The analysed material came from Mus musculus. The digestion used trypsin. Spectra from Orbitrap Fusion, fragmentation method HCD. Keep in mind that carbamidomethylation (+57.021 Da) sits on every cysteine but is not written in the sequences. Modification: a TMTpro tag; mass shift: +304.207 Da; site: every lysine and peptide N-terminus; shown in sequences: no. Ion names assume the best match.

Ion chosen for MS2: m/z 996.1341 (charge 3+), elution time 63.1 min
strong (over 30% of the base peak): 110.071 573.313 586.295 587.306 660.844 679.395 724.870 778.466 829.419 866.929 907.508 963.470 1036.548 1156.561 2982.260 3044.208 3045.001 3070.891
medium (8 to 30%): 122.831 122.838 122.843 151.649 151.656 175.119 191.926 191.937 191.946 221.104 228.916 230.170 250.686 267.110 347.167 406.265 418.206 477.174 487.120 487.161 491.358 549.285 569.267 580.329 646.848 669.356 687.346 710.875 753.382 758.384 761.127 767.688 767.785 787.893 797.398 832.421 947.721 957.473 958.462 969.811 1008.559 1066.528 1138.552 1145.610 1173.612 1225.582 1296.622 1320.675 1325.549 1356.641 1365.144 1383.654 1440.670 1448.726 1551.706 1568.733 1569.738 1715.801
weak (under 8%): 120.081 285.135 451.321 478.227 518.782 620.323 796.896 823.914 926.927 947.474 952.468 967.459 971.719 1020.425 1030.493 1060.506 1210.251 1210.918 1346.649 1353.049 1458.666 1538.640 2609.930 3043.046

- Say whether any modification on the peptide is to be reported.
  Yes, as follows: phosphorylation on S14.

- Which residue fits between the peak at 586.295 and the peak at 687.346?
  A residue mass of 101.048, that of threonine (T), matches the observed gap of 101.051.

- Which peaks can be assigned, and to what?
  y1 175.12 | y3 347.17 | y4 418.21 | y6 586.30 | y7 687.35 | y8 758.38 | y9 829.42 | y10 958.46 | y12 1156.56 | y16 1538.64 | b1 406.27 | b3 580.33 | b4 679.40 | b5 778.47 | b6 907.51 | b7 1036.55 | b8 1173.61 | b8^2 587.31 | b9 1320.68 | b9^2 660.84 | b10 1448.73 | b10^2 724.87 | b11^2 753.38 | b12^2 796.90 | b13^2 832.42 | y6-17 569.27 | y6-17^2 285.14 | y12-18 1138.55 | y13-98 1225.58 | y14-98 1296.62 | y15-98 1383.65 | y16-98 1440.67 | y17-98 1568.73 | y18-98 1715.80 | y19-98^2 926.93 | b12-18^2 787.89 | b13-17^2 823.91 | b14-98^2 866.93 | b17-98^2 1030.49 | a7 1008.56 | a8 1145.61 | p-98^3 963.47 | internal EH 267.11 | imm H 110.07 | imm F 120.08 | b12^2 13C 797.40 | y17-98 13C 1569.74

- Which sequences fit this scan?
  TSSVVEEHFQGSAS(+79.97)PTEAATPAAGDR (firm, 99%)

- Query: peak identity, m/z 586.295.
  m/z 586.295 is labelled y6, which refers to the last 6 residues (PAAGDR), charge 1+.